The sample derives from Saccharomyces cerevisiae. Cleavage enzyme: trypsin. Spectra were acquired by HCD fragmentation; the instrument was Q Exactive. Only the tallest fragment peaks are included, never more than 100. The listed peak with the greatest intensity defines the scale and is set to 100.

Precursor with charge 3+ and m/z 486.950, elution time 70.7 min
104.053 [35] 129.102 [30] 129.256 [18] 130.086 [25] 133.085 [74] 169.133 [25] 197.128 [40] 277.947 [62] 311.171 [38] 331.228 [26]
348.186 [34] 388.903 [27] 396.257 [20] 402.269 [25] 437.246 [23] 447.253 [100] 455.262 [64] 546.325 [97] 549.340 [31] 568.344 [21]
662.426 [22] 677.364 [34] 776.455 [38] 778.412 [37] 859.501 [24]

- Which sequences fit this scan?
  1) QAAIALLTMVVNSK	99%

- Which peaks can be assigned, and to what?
  m/z 348.186: y(3) +NSK
m/z 447.253: y(4) +V
m/z 546.325: y(5) +V
m/z 677.364: y(6) +M
m/z 778.412: y(7) +T
m/z 455.262: b(5)
m/z 568.344: b(6) +L
m/z 129.102: y(1)-H2O
m/z 130.086: y(1)-NH3
m/z 437.246: b(5)-H2O
m/z 104.053: imm. M

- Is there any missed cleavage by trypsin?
  It has none.

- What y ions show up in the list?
  y3, y4, y5, y6 and y7.

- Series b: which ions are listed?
  b5 and b6.

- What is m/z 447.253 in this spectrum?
  The peak at m/z 447.253 is y(4): the last 4 residues (VNSK), charge 1+.